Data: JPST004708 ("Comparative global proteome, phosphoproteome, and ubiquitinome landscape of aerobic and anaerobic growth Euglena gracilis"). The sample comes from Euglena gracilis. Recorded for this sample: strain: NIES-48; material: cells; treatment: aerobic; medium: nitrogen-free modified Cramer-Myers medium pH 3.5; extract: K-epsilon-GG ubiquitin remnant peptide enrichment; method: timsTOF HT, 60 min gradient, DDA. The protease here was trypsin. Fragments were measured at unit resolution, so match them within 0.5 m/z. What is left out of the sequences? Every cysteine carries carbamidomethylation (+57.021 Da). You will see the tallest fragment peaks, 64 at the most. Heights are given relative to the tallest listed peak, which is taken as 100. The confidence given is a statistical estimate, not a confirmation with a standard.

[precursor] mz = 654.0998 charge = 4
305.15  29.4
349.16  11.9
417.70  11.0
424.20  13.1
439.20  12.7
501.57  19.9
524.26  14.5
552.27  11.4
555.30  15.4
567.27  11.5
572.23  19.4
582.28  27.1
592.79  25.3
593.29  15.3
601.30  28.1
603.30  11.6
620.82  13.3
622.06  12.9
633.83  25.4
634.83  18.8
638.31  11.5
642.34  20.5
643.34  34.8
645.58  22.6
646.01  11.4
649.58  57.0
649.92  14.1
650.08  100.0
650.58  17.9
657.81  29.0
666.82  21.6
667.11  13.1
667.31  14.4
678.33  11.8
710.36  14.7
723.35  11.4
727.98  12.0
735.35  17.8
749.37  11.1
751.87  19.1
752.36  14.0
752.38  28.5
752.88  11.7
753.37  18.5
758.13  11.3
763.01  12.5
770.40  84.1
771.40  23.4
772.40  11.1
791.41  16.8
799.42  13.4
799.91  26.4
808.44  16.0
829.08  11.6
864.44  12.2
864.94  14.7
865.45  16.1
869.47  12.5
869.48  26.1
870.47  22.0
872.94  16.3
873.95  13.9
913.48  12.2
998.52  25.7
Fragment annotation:
  305.15 y3 +TGK
  555.30 y5 +HI
  642.34 y6 +S
  770.40 y7 +Q
  869.48 y8 +V
  998.52 y9 +E
  666.82 b12++
  723.35 b13++ +L
  751.87 b14++ +G
  808.44 b15++ +L
  872.94 b16++ +E
  524.26 b5-H2O
  865.45 b8-NH3
  649.58 precursor-H2O++++
  771.40 y7 isotope
What it could be:
1. EIKNGRLAM[+15.9949]TAMLGLEVQSHITGK, probability 45%
2. EIKNGRLAMTAM[+15.9949]LGLEVQSHITGK, probability 25%
3. EIKNGRLAMTAM[+15.9949]LGLEVQSHLTGK, probability 25%
Precursor neutral mass: 2612.370 Da